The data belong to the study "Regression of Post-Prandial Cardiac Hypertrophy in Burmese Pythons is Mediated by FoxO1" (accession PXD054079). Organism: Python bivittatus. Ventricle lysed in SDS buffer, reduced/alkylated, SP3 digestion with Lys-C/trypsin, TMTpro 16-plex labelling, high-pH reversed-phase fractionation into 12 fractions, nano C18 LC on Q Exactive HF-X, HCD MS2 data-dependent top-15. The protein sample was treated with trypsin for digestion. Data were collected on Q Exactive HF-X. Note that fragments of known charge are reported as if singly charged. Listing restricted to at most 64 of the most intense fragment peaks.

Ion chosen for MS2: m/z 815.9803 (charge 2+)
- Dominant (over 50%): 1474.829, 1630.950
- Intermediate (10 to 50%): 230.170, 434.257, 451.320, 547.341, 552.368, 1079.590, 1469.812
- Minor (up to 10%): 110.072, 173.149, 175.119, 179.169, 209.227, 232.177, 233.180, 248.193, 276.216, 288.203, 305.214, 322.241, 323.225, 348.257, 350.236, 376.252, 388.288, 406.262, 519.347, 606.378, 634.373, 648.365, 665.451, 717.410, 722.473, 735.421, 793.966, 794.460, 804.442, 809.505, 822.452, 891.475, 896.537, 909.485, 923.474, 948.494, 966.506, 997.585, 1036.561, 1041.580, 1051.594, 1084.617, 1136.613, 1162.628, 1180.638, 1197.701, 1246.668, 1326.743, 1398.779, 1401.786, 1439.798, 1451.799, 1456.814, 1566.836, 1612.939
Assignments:
y1: 451.32
y2: 552.37
y3: 665.45
y4: 722.47
y5: 809.51
y6: 896.54
y7: 997.59
y8: 1084.62
y9: 1197.70
b1: 434.26
b2: 547.34
b3: 634.37
b4: 735.42
b5: 822.45
b6: 909.49
b7: 966.51
b8: 1079.59
b9: 1180.64
b4-H2O: 717.41
b5-H2O: 804.44
b6-H2O: 891.48
b7-H2O: 948.49
b9-H2O: 1162.63
a1: 406.26
a2: 519.35
a3: 606.38
a5: 794.46
a8: 1051.59
prec: 1630.95
tag ion: 305.21
Sequence: [TMTpro]-ELSTSSGLTK[TMTpro]
Confidence: 99%
PTMs: a TMTpro tag on the N-terminus and a TMTpro tag on K10; Chemical formula: C58[13C]14H125N13[15N]4O24; Monoisotopic mass: 1629.9434 Da; Share of listed intensity explained: 60%; Bonds covered: 9 of 9; From protein: Nucleoporin SEH1 isoform X1 (SEH1L, A0A9F2RCN0); Species: Python bivittatus; Order not shown by the fragments: none